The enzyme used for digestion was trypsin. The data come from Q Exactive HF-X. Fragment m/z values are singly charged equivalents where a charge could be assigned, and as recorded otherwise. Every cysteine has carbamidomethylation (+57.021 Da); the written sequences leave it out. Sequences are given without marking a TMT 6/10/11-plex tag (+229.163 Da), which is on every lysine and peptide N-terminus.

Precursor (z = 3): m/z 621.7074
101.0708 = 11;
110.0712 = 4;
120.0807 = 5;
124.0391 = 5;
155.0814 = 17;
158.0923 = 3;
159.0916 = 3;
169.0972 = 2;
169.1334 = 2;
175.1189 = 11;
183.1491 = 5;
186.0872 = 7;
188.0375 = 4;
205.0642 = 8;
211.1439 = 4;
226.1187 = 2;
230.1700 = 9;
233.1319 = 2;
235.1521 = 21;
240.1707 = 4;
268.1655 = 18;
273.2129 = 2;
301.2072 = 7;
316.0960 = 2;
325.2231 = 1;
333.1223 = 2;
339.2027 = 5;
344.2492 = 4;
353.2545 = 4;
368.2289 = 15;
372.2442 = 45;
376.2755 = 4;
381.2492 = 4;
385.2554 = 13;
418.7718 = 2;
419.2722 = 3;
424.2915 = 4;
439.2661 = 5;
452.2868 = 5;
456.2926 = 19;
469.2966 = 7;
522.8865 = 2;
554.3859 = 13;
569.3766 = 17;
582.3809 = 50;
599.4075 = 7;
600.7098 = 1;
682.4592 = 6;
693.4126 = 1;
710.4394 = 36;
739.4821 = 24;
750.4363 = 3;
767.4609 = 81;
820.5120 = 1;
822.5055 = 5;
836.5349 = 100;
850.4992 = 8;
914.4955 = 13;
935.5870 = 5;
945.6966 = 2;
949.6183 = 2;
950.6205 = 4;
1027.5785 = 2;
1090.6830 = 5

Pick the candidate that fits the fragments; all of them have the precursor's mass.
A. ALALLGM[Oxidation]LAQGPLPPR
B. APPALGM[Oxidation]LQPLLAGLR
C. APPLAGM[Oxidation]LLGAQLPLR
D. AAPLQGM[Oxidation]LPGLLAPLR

Pick D, AAPLQGM[Oxidation]LPGLLAPLR. Matched b and y ions per candidate: 2 for A, 3 for B, 3 for C and 17 for D.

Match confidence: 0.99
What each peak is: {"101.0708": "immonium Q", "155.0814": "internal PG", "158.0923": "y1-17", "169.0972": "internal AP", "175.1189": "y1", "183.1491": "internal PL-28", "186.0872": "internal QG", "205.0642": "internal GM[Oxidation]", "211.1439": "internal PL", "230.1700": "whole tag", "268.1655": "internal LPG", "273.2129": "a1", "301.2072": "b1", "333.1223": "internal QGM[Oxidation]", "339.2027": "internal PLQ", "344.2492": "a2", "368.2289": "y3-17", "372.2442": "b2", "381.2492": "internal LPGL", "385.2554": "y3", "418.7718": "y8^2", "439.2661": "y4-17", "452.2868": "internal PGLLA", "456.2926": "y4", "469.2966": "b3", "554.3859": "a4", "569.3766": "y5", "582.3809": "b4", "682.4592": "y6", "693.4126": "b5-17", "710.4394": "b5", "739.4821": "y7", "750.4363": "b6-17", "767.4609": "b6", "836.5349": "y8", "850.4992": "b7-64", "914.4955": "b7", "949.6183": "y9", "1027.5785": "b8"}